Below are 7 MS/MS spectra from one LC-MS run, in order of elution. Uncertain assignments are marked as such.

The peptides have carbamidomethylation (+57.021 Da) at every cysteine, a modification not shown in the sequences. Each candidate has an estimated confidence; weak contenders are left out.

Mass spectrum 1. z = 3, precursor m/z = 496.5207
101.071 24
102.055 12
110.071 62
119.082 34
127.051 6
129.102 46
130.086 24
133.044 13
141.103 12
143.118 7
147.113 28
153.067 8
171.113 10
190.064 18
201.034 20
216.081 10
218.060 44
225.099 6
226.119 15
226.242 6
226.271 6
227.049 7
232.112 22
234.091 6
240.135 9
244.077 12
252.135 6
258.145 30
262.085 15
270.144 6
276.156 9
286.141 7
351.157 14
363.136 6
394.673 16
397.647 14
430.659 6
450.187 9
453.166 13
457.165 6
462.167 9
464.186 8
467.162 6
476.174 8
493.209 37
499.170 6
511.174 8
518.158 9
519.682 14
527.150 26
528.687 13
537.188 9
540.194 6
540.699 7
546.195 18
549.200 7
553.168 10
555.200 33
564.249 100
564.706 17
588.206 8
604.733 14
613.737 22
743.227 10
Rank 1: TCVADESHAGCEK and an aluminium ion in place of three protons (+23.958 Da), position not fixed by the fragments - highly likely
Interpreted peaks: 102.055 [immonium E], 110.071 [immonium H], 129.102 [y1-H2O], 130.086 [y1-NH3], 133.044 [immonium C(cam)], 143.118 [VA-CO internal], 147.113 [y1], 171.113 [VA internal], 190.064 [GC-CO internal], 218.060 [GC internal], 225.099 [SH internal], 234.091 [a2], 244.077 [b2-H2O], 258.145 [y2-H2O], 262.085 [b2], 276.156 [y2], 286.141 [VAD internal], 351.157 [y6^2], 394.673 [y7^2], 462.167 [y8-H2O^2], 493.209 [y4], 519.682 [y9-H2O^2], 528.687 [y9^2], 555.200 [y10-H2O^2], 564.249 [y5], 604.733 [y11-H2O^2], 613.737 [y11^2]

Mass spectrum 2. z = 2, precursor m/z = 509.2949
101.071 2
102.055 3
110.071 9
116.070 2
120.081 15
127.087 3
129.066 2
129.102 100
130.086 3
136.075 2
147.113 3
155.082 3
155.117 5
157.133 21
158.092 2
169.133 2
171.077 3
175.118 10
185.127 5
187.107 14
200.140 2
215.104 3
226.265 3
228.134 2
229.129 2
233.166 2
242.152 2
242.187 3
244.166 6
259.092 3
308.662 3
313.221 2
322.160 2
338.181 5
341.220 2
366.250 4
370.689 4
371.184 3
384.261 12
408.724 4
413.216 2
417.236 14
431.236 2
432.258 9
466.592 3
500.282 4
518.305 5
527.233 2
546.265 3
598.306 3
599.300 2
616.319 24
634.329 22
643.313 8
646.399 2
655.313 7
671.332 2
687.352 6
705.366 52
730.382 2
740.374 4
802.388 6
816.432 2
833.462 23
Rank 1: ALKAW(+15.99)SVAR - highly likely
Mass error: -1.4 ppm; Matched intensity: 50%
Interpreted peaks: 157.133 [a2], 158.092 [y1-NH3], 175.118 [y1], 185.127 [b2], 187.107 [SV internal], 200.140 [KA internal], 229.129 [y2-NH3], 242.187 [LK internal], 308.662 [y5-H2O^2], 313.221 [b3], 366.250 [b4-H2O], 384.261 [b4], 408.724 [y7-NH3^2], 417.236 [y7^2], 432.258 [y4], 500.282 [p-H2O^2], 616.319 [y5-H2O], 634.329 [y5], 687.352 [y6-H2O], 705.366 [y6], 816.432 [y7-NH3], 833.462 [y7]

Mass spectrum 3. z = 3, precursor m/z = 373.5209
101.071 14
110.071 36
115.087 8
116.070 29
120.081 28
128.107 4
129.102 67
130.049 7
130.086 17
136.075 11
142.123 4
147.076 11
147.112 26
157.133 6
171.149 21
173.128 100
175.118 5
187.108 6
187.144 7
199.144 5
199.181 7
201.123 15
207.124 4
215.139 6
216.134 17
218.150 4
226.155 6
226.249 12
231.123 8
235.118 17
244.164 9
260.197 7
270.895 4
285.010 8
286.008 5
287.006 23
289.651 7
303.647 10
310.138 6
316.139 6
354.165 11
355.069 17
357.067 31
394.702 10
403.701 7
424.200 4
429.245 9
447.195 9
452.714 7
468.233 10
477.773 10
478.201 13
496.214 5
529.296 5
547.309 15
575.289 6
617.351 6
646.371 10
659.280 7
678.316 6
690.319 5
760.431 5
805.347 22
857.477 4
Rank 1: ITVDDKHYQ - almost certain
Mass error: +0.4 ppm; Matched intensity: 18%
Interpreted peaks: 101.071 [immonium Q], 110.071 [immonium H], 130.049 [y1-NH3], 136.075 [immonium Y], 147.076 [y1], 187.144 [a2], 215.139 [b2], 310.138 [y2], 447.195 [y3], 452.714 [y7^2], 575.289 [y4], 690.319 [y5], 805.347 [y6]

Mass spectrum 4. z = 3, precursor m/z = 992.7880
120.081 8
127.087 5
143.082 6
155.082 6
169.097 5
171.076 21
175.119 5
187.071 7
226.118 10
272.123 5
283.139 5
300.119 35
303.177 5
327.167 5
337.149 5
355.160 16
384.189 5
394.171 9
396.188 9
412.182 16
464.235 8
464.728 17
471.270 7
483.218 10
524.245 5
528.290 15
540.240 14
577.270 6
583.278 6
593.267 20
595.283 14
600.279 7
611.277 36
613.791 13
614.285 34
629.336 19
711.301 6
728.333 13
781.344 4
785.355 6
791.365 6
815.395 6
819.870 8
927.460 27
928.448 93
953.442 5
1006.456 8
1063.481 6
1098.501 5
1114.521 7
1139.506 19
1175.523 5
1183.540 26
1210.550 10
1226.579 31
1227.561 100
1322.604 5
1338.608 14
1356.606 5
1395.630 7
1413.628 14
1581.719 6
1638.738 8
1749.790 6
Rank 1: GPPGAAGAPGPQGFQGPAGEPGEPGQT(+79.97)GPAGAR picked at isotope +1 - about even
Interpreted peaks: 120.081 [immonium F], 127.087 [a2], 155.082 [b2], 175.119 [y1], 303.177 [y3], 355.160 [y7^2], 471.270 [y5], 528.290 [y6]

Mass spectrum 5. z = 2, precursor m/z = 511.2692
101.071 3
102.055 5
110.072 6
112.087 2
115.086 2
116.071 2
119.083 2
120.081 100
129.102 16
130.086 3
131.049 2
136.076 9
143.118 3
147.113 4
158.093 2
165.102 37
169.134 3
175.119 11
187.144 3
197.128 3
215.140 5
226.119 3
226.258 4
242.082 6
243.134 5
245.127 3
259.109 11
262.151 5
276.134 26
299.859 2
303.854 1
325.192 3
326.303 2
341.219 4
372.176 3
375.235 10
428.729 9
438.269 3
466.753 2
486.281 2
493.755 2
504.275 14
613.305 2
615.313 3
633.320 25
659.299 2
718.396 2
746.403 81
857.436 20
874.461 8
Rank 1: FQLEEISR - almost certain
Mass error: -0.2 ppm; Matched intensity: 72%
Interpreted peaks: 101.071 [immonium Q], 102.055 [immonium E], 112.087 [immonium R-NH3], 120.081 [immonium F], 158.093 [y1-NH3], 175.119 [y1], 215.140 [LE-CO internal], 243.134 [LE internal], 245.127 [y2-NH3], 259.109 [b2-NH3], 262.151 [y2], 276.134 [b2], 372.176 [LEE internal], 375.235 [y3], 428.729 [y7-H2O^2], 504.275 [y4], 615.313 [y5-H2O], 633.320 [y5], 746.403 [y6], 857.436 [y7-NH3], 874.461 [y7]

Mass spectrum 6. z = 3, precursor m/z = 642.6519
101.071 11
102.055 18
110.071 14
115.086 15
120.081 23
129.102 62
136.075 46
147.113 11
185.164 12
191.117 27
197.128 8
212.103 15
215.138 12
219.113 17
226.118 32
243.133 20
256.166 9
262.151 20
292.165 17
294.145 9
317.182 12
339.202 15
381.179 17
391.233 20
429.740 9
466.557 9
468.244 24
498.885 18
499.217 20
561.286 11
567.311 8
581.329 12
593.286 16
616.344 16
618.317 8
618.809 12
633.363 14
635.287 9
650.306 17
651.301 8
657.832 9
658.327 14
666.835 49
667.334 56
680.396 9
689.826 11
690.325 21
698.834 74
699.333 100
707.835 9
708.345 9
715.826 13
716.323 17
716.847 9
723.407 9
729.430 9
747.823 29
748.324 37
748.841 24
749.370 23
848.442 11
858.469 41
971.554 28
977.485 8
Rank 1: AFLQTYSHEVSLTADSR picked at isotope +1 - about even
Interpreted peaks: 101.071 [immonium Q], 102.055 [immonium E], 110.071 [immonium H], 120.081 [immonium F], 136.075 [immonium Y], 191.117 [a2], 219.113 [b2], 262.151 [y2], 749.370 [y7], 848.442 [y8], 977.485 [y9]

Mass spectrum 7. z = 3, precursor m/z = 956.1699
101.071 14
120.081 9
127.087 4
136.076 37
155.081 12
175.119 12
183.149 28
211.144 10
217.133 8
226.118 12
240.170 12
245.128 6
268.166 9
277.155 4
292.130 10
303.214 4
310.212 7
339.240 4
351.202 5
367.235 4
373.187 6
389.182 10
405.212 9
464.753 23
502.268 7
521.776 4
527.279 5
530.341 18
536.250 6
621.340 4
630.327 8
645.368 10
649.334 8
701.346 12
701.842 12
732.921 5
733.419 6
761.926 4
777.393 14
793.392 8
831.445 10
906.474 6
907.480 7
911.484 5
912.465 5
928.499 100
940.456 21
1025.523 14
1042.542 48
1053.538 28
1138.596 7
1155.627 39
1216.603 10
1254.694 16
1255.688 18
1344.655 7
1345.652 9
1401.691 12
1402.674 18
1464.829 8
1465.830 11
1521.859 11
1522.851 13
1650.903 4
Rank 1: FPQYLQYLYQ(+0.98)GPIVLNPWDQVKR - about even
Interpreted peaks: 101.071 [immonium Q], 120.081 [immonium F], 127.087 [GP-CO internal], 136.076 [immonium Y], 155.081 [GP internal], 175.119 [y1], 183.149 [PI-CO internal], 211.144 [PI internal], 217.133 [a2], 226.118 [PQ internal], 245.128 [b2], 268.166 [GPI internal], 277.155 [YL internal], 292.130 [QY internal], 303.214 [y2], 310.212 [PIV internal], 367.235 [GPIV internal], 373.187 [b3], 389.182 [PQY internal], 405.212 [QYL internal], 464.753 [y7^2], 502.268 [PQYL internal], 521.776 [y8^2], 530.341 [y4], 536.250 [b4], 621.340 [a5], 630.327 [PQYLQ internal], 645.368 [y5], 649.334 [b5], 732.921 [y12^2], 733.419 [y12^2 M+1], 777.393 [b6], 793.392 [PQYLQY internal], 831.445 [y6], 907.480 [y15^2], 912.465 [a7], 928.499 [y7], 940.456 [b7], 1025.523 [y8-NH3], 1042.542 [y8], 1053.538 [b8], 1138.596 [y9-NH3], 1155.627 [y9], 1216.603 [b9], 1254.694 [y10], 1255.688 [y10 M+1], 1345.652 [b10], 1402.674 [b11], 1464.829 [y12], 1465.830 [y12 M+1], 1521.859 [y13], 1522.851 [y13 M+1], 1650.903 [y14]

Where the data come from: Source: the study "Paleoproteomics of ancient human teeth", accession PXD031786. Sampled organism(s): Homo sapiens. The digestion used trypsin. Data acquired on Orbitrap Exploris 480.